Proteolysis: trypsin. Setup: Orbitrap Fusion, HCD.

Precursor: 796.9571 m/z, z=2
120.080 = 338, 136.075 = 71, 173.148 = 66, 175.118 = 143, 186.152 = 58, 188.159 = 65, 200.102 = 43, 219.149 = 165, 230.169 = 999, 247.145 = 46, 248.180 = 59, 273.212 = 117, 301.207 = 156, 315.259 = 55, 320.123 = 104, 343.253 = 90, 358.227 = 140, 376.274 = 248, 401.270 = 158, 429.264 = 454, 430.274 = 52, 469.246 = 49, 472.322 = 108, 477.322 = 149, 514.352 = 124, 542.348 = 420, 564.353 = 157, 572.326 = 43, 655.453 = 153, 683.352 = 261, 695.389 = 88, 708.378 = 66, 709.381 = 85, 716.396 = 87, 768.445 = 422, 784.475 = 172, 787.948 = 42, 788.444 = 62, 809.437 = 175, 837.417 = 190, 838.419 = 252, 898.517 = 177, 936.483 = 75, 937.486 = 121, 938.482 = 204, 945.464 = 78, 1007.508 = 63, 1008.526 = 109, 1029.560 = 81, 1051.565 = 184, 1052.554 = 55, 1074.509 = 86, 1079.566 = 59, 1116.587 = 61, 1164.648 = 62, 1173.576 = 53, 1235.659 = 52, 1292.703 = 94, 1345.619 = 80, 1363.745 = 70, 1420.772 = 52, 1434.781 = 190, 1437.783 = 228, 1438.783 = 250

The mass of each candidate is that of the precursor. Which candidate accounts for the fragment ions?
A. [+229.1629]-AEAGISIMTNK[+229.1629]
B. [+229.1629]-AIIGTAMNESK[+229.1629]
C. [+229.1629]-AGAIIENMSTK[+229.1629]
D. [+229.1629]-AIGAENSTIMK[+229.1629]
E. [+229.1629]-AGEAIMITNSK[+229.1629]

C ([+229.1629]-AGAIIENMSTK[+229.1629]). Matches (b and y ions) = 3 for A, 4 for B, 17 for C, 5 for D and 4 for E.

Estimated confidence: very strong, 99%
Ions assigned:
tag ion	230.169
a(1)	273.212
b(1)	301.207
b(2)	358.227
y(1)	376.274
a(3)	401.270
b(3)	429.264
y(2)	477.322
a(4)	514.352
b(4)	542.348
y(3)	564.353
y(4)	695.389
b(6)	784.475
parent-H2O(2+)	787.948
parent-NH3(2+)	788.444
y(5)	809.437
b(7)	898.517
y(6)	938.482
b(8)	1029.560
y(7)	1051.565
b(9)	1116.587
y(8)	1164.648
y(10)	1292.703